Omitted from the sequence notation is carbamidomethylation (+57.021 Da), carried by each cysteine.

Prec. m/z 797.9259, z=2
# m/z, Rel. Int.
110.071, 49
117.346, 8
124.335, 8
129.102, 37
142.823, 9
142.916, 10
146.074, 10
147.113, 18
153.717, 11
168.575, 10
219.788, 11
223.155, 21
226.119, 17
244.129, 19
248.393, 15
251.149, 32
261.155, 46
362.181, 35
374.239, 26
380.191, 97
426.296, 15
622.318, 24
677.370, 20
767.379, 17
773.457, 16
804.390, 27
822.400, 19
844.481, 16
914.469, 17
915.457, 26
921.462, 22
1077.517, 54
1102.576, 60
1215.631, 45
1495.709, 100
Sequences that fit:
- ELHLEEAVNSVLNK (0.99)
Modifications: none
Molecular formula: C69H115N19O24
Theoretical neutral mass: 1593.8362 Da
Mass error: +0.6 ppm
Observed mass: 1593.837 Da
Order not shown by the fragments: E1-H3, N9-V11
Peak labels: y1 (147.113), y2 (261.155), y3 (374.239), y7 (773.457), y8 (844.481), y10 (1102.576), b3 (380.191), b5 (622.318), b7 (822.400), b8 (921.462), y1-H2O (129.102), y2-NH3 (244.129), b3-H2O (362.181), b7-H2O (804.390), int. LH-CO (223.155), int. LH (251.149), Imm-H (110.071)

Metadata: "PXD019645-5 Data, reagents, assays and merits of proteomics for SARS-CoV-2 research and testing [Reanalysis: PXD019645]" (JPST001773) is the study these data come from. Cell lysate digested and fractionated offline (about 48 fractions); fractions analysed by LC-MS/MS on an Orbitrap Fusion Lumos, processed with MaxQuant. The peptides result from digestion with trypsin. MS instrument: Orbitrap Fusion Lumos.